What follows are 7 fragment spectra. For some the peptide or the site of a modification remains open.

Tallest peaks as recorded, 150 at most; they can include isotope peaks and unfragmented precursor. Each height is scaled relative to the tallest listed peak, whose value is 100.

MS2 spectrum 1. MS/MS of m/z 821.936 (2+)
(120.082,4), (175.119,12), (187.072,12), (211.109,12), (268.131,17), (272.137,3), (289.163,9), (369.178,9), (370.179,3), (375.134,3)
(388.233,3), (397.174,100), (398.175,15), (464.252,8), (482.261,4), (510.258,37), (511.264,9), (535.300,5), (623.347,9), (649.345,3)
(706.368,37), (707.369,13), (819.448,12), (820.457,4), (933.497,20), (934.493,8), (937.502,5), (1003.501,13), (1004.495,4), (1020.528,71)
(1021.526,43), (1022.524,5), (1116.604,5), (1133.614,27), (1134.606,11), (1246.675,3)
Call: LN[-17.0265]GELLSNLGNFVNR
How sure: 75%
Observed mass: 1641.857 Da
Interpreted peaks: immonium F at 120.082; y1 at 175.119; int. GE at 187.072; b2 at 211.109; b3 at 268.131; y2-NH3 at 272.137; y2 at 289.163; a4 at 369.178; a4 isotope at 370.179; y3 at 388.233; b4 at 397.174; b4 isotope at 398.175; a5 at 482.261; b5 at 510.258; b5 isotope at 511.264; y4 at 535.300; b6 at 623.347; y5 at 649.345; y6 at 706.368; y6 isotope at 707.369; y7 at 819.448; y7 isotope at 820.457; y8 at 933.497; y8 isotope at 934.493; b9 at 937.502; y9-NH3 at 1003.501; y9 at 1020.528; y9 isotope at 1021.526; y9 2nd isotope at 1022.524; y10 at 1133.614

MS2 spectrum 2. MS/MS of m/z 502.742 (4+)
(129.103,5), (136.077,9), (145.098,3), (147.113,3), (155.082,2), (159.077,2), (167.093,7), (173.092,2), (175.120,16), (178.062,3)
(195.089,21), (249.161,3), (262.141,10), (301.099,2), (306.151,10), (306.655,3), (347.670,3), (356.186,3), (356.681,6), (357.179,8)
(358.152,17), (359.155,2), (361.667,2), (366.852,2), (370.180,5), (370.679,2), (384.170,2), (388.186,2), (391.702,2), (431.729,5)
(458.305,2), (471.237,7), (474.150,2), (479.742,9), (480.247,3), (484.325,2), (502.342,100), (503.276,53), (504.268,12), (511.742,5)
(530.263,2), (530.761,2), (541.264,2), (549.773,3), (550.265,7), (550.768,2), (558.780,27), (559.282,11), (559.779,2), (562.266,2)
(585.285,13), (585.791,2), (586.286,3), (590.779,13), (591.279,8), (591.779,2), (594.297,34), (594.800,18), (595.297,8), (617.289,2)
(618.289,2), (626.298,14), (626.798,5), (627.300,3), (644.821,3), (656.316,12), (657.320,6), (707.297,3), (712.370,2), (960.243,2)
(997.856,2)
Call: GHYLNATAGTC[+57.0215]EEMIK[+57.0215]R
How sure: 35%
Runners-up: GHYLNATAGTC[+57.0215]EEM[+57.0215]IKR [20%]; GHYLNATAGTC[+57.0215]E[+57.0215]EMIKR [5%]; GHYLNATAGTC[+57.0215]E[+57.0215]EMLKR [5%]
Observed mass: 2006.939 Da
Interpreted peaks, taking the likeliest candidate: immonium Y at 136.077; int. AT-CO at 145.098; int. AT-H2O at 155.082; int. GT at 159.077; a2 at 167.093; int. AT at 173.092; y1 at 175.120; b2 at 195.089; b3 at 358.152; b3 isotope at 359.155; b7-H2O^2 at 370.180; b7-H2O^2 isotope at 370.679; y6^2 at 431.729; b4 at 471.237; y7^2 at 511.742; y8^2 at 562.266; b5 at 585.285; b5 isotope at 586.286; y9^2 at 590.779; y9^2 isotope at 591.279; y9^2 2nd isotope at 591.779; y10-H2O^2 at 617.289; y10^2 at 626.298; y10^2 isotope at 626.798; y10^2 2nd isotope at 627.300; b6 at 656.316; b6 isotope at 657.320

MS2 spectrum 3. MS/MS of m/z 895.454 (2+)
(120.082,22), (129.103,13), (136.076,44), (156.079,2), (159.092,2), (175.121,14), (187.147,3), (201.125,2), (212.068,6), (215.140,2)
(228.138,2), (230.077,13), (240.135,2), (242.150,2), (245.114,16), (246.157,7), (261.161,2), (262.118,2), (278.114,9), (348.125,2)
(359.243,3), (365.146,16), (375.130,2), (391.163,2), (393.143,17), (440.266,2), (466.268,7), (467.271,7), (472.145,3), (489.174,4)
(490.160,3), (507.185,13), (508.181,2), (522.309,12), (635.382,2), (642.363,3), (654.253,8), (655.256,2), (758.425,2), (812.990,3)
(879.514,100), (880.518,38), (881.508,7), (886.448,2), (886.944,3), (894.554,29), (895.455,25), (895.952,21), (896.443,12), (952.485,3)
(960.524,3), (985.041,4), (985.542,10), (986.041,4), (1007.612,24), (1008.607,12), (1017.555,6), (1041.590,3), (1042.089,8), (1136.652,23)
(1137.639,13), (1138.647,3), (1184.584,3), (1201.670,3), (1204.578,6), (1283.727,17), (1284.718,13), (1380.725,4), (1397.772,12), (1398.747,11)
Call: [+27.9949]-SNYNFEKPFLYLAR
How sure: 60%
Runners-up: S[+27.9949]NYNFEKPFLYLAR [30%]
The site of the modification is ambiguous.
Observed mass: 1788.893 Da
Interpreted peaks, taking the likeliest candidate: immonium F at 120.082; immonium Y at 136.076; y1 at 175.121; b2-H2O at 212.068; b2 at 230.077; y2 at 246.157; int. FL at 261.161; int. NF at 262.118; int. NY at 278.114; y3 at 359.243; a3 at 365.146; b3-H2O at 375.130; int. NFE at 391.163; b3 at 393.143; y7^2 at 440.266; b4-H2O at 489.174; b4-NH3 at 490.160; b4 at 507.185; y4 at 522.309; y5 at 635.382; y10^2 at 642.363; b5 at 654.253; b5 isotope at 655.256; y7 at 879.514; y7 isotope at 880.518; p-H2O^2 at 886.448; p-NH3^2 at 886.944; p^2 at 895.455; p^2 isotope at 895.952; y8 at 1007.612; y8 isotope at 1008.607; y9 at 1136.652; y10 at 1283.727; y11-NH3 at 1380.725; y11 at 1397.772

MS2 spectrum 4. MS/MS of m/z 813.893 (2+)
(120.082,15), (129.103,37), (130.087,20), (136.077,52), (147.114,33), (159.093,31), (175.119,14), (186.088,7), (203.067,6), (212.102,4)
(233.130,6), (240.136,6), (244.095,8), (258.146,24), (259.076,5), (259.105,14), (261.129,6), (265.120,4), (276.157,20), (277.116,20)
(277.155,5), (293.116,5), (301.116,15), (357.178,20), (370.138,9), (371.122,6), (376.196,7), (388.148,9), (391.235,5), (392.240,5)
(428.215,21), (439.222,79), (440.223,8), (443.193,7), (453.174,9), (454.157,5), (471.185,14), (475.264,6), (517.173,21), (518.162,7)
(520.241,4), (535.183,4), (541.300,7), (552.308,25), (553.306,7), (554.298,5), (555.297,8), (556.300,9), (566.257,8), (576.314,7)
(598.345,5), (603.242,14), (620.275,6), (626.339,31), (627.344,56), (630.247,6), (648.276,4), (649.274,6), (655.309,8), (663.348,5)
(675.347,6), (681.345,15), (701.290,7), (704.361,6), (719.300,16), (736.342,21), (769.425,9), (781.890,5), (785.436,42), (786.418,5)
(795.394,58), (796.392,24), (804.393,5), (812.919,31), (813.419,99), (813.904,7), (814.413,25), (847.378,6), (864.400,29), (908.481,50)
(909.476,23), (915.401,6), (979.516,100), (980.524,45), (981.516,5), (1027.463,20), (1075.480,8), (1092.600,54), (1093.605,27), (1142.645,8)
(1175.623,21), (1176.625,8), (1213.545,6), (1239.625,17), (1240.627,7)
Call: SN[+0.9840]GQM[+15.9949]LAINEIYEK
How sure: 99%
Modified residues: deamidation on N2 and oxidation on M5
Backbone bonds with an ion: 11 of 13
Observed mass: 1625.771 Da
Order taken from the database: S1-N2, G3-Q4
Interpreted peaks: y1-H2O at 129.103; y1-NH3 at 130.087; immonium Y at 136.077; y1 at 147.114; int. GQ at 186.088; b2 at 203.067; int. NE at 244.095; y2-H2O at 258.146; int. M[+15.9949]L at 261.129; int. YE-CO at 265.120; y2 at 276.157; int. IY at 277.155; int. YE at 293.116; int. N[+0.9840]GQ at 301.116; int. INE at 357.178; b4-H2O at 370.138; b4-NH3 at 371.122; b4 at 388.148; int. AINE at 428.215; y3 at 439.222; y3 isotope at 440.223; b5-CH4SO at 471.185; b5-H2O at 517.173; b5-NH3 at 518.162; int. NEIY at 520.241; b5 at 535.183; y4 at 552.308; y4 isotope at 553.306; a6 at 620.275; b6 at 648.276; b7-CH4SO at 655.309; y5-H2O at 663.348; y11-H2O^2 at 675.347; y5 at 681.345; b7-H2O at 701.290; b7 at 719.300; p-CH4SO^2 at 781.890; y6 at 795.394; y6 isotope at 796.392; y7 at 908.481; y8 at 979.516; y8 isotope at 980.524; b10 at 1075.480; y9 at 1092.600; y9 isotope at 1093.605; y10 at 1239.625; y10 isotope at 1240.627

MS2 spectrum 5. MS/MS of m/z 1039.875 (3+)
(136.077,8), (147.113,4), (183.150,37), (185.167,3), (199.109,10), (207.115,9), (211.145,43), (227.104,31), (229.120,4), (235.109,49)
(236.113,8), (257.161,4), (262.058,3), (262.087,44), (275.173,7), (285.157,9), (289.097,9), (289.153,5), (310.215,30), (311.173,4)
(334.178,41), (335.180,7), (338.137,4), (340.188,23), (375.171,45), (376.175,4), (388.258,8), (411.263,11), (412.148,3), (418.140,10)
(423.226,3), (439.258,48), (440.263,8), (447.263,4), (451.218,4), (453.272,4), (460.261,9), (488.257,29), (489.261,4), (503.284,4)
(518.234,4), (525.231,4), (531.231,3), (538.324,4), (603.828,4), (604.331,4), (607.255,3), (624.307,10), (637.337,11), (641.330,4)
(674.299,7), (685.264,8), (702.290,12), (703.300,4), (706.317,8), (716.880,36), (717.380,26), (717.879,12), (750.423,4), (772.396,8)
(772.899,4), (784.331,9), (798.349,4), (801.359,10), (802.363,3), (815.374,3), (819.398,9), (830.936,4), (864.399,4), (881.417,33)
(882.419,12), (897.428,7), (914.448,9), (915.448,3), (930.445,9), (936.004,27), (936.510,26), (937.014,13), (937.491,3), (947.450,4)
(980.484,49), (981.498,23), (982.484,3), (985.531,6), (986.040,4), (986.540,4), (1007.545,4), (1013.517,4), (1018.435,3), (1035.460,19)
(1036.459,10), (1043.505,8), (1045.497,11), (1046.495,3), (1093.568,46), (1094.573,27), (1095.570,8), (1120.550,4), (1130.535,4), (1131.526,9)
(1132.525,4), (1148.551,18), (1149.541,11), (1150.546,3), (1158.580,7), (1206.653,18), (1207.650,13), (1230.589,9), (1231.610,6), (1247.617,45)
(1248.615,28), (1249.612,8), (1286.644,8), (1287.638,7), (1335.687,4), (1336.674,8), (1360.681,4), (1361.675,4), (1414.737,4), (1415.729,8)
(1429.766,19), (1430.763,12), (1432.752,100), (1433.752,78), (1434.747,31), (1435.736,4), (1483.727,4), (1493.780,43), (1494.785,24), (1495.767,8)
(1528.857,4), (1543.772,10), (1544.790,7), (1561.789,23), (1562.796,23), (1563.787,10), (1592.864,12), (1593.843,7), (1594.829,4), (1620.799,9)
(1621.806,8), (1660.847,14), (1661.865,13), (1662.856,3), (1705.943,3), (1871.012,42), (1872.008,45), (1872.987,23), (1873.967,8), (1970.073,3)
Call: YAVIC[+57.0215]QENGLVPIVEPEILVD[-18.0106]GSHDIQK
How sure: 50%
Runners-up: YAVIC[+57.0215]QENGLVPIVEPEILVDGS[-18.0106]HDIQK [35%]; YAVIC[+57.0215]QENGLVPIVEPEILVDGSHD[-18.0106]IQK [5%]
The site of the modification is ambiguous.
Observed mass: 3116.603 Da
Interpreted peaks, taking the likeliest candidate: immonium Y at 136.077; y1 at 147.113; int. PI-CO at 183.150; int. EP-CO at 199.109; a2 at 207.115; int. PI at 211.145; int. EP at 227.104; int. VE at 229.120; b2 at 235.109; b2 isotope at 236.113; y2-H2O at 257.161; y2 at 275.173; int. NGL at 285.157; int. C[+57.0215]Q at 289.097; int. LVP at 310.215; b3 at 334.178; b3 isotope at 335.180; int. PEI at 340.188; y3 at 388.258; int. C[+57.0215]QE at 418.140; int. PIVE at 439.258; int. PIVE isotope at 440.263; b4 at 447.263; int. PEIL at 453.272; y4 at 503.284; y11^2 at 603.828; y11^2 isotope at 604.331; y13^2 at 716.880; y13^2 isotope at 717.380; y13^2 2nd isotope at 717.879; y14-H2O^2 at 772.396; y14-H2O^2 isotope at 772.899; y15^2 at 830.936; b7 at 864.399; y8 at 881.417; y8 isotope at 882.419; y17^2 at 936.004; y17^2 isotope at 936.510; y17^2 2nd isotope at 937.014; y9 at 980.484; y18^2 at 985.531; y18^2 isotope at 986.040; y18^2 2nd isotope at 986.540; b9-NH3 at 1018.435; b9 at 1035.460; b9 isotope at 1036.459; y10 at 1093.568; y10 isotope at 1094.573; y10 2nd isotope at 1095.570; a10 at 1120.550; b10-H2O at 1130.535; b10-NH3 at 1131.526; b10-NH3 isotope at 1132.525; b10 at 1148.551; y11 at 1206.653; y11 isotope at 1207.650; b11-NH3 at 1230.589; b11 at 1247.617; b11 isotope at 1248.615; b11 2nd isotope at 1249.612; y12 at 1335.687; y13-H2O at 1414.737; y13-NH3 at 1415.729; y13 at 1432.752; y13 isotope at 1433.752; y13 2nd isotope at 1434.747; y14-H2O at 1543.772; y14 at 1561.789; y14 isotope at 1562.796; y14 2nd isotope at 1563.787; y17 at 1871.012; y17 isotope at 1872.008; y18 at 1970.073

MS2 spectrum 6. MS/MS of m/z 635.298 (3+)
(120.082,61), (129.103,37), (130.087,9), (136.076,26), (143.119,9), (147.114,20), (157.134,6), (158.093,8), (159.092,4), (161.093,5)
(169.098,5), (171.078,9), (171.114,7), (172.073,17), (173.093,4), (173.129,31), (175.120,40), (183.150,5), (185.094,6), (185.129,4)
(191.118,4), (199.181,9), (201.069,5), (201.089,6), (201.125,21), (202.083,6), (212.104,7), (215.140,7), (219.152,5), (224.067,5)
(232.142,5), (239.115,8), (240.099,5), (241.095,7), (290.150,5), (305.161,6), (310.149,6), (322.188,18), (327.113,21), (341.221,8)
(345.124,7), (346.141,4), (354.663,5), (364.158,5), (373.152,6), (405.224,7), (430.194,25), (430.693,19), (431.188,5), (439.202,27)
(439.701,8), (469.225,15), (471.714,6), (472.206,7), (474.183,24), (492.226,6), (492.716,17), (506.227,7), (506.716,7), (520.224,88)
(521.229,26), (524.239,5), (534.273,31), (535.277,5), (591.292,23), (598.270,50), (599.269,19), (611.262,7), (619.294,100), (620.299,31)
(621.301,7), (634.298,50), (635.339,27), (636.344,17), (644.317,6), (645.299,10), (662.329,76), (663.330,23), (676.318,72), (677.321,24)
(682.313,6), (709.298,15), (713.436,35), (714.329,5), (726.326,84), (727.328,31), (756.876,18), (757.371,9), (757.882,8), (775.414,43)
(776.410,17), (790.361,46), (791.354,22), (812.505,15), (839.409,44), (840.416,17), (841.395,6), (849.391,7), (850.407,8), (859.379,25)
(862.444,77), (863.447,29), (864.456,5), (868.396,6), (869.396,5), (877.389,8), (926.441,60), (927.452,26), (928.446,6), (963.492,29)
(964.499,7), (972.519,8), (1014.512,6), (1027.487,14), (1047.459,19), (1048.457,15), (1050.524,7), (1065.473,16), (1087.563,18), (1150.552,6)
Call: MAS[-18.0106]TFVGNSTSIQEM[+15.9949]FR
How sure: 35%
Runners-up: MAST[-18.0106]FVGNSTSIQEM[+15.9949]FR [35%]; MASTFVGNS[-18.0106]TSIQEM[+15.9949]FR [10%]
The site of the modification is ambiguous.
Observed mass: 1902.872 Da
Interpreted peaks, taking the likeliest candidate: immonium F at 120.082; y1-NH3 at 158.093; int. S[-18.0106]T at 171.078; int. GN at 172.073; int. SI-CO at 173.129; y1 at 175.120; int. SI at 201.125; int. NS at 202.083; y2-NH3 at 305.161; y2 at 322.188; y5-H2O^2 at 354.663; b4 at 373.152; y3-CH4SO at 405.224; y3 at 469.225; a5 at 492.226; b5 at 520.224; b5 isotope at 521.229; y4 at 598.270; y4 isotope at 599.269; b6 at 619.294; b6 isotope at 620.299; b6 2nd isotope at 621.301; y5-CH4SO at 662.329; y5-CH4SO isotope at 663.330; b7 at 676.318; b7 isotope at 677.321; y5-NH3 at 709.298; y5 at 726.326; y5 isotope at 727.328; y6-CH4SO at 775.414; b8 at 790.361; y6 at 839.409; y6 isotope at 840.416; a9 at 849.391; b9-H2O at 859.379; y7-CH4SO at 862.444; y7-CH4SO isotope at 863.447; y7-CH4SO 2nd isotope at 864.456; b9 at 877.389; y7 at 926.441; y7 isotope at 927.452; y8-CH4SO at 963.492; y8-CH4SO isotope at 964.499; y8 at 1027.487; b11-H2O at 1047.459; b11-H2O isotope at 1048.457; y9-CH4SO at 1050.524; b11 at 1065.473

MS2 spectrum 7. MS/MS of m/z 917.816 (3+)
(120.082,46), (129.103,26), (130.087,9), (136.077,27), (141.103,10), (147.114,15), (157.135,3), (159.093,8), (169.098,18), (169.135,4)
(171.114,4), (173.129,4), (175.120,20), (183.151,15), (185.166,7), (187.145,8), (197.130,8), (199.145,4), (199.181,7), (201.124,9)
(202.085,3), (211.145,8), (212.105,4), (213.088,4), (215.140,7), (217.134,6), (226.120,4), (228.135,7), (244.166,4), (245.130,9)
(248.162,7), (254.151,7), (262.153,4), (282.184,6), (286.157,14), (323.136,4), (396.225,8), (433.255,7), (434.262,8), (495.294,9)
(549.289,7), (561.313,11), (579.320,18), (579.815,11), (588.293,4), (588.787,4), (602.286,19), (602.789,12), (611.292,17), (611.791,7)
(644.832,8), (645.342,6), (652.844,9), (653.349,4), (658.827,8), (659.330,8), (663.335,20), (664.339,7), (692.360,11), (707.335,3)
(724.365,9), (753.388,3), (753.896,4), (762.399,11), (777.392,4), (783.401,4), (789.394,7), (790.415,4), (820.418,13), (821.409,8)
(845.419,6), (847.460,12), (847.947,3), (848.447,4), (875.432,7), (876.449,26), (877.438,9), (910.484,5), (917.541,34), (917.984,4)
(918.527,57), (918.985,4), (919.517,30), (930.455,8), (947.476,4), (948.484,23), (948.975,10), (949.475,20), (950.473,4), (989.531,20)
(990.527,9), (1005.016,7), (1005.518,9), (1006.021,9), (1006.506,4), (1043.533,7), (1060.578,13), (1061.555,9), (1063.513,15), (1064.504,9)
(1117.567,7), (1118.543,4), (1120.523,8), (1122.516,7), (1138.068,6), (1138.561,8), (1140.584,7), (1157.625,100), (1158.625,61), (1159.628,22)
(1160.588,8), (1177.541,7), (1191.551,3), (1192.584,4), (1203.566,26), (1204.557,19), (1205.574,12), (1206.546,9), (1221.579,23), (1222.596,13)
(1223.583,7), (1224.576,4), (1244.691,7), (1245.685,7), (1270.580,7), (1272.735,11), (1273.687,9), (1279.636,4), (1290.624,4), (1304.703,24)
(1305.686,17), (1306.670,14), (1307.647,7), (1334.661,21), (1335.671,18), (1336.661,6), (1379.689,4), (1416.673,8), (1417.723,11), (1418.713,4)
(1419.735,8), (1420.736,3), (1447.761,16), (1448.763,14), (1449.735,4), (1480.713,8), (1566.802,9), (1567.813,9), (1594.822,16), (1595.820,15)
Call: RLYQMQQN[+0.9840]GTLLFPAINVNDSVTK
How sure: 98%
Modified residues: deamidation on N8
Backbone bonds with an ion: 20 of 23
Observed mass: 2750.426 Da
Order taken from the database: R1-Y3, S21-V22
Interpreted peaks: immonium F at 120.082; y1-H2O at 129.103; y1-NH3 at 130.087; immonium Y at 136.077; int. PA-CO at 141.103; y1 at 147.114; int. PA at 169.098; int. VT-CO at 173.129; int. TL-CO at 187.145; int. TL-H2O at 197.130; int. VT at 201.124; int. TL at 215.140; b3^2 at 217.134; int. IN at 228.135; int. FP at 245.130; y2 at 248.162; int. PAI at 282.184; int. PAIN at 396.225; b3 at 433.255; y4 at 434.262; int. PAINV at 495.294; y5 at 549.289; b4 at 561.313; y11^2 at 579.320; b10-H2O^2 at 602.286; b10-H2O^2 isotope at 602.789; b10^2 at 611.292; b10^2 isotope at 611.791; y12^2 at 652.844; y12^2 isotope at 653.349; b11-H2O^2 at 658.827; b11-NH3^2 at 659.330; y6 at 663.335; y6 isotope at 664.339; b5 at 692.360; b12^2 at 724.365; y7 at 762.399; b13-NH3^2 at 789.394; b6 at 820.418; y8 at 876.449; b7-H2O at 930.455; b7 at 948.484; y9 at 989.531; y9 isotope at 990.527; y10-NH3 at 1043.533; y10 at 1060.578; b8 at 1063.513; b9 at 1120.523; y11-NH3 at 1140.584; y11 at 1157.625; y11 isotope at 1158.625; y11 2nd isotope at 1159.628; b10-H2O at 1203.566; b10 at 1221.579; y12 at 1304.703; a11 at 1306.670; b11 at 1334.661; b11 isotope at 1335.671; b12 at 1447.761; b12 isotope at 1448.763; b13 at 1594.822; b13 isotope at 1595.820

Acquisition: Source species: Arabidopsis thaliana. Peptides were generated by digestion with trypsin. Which instrument? Q Exactive.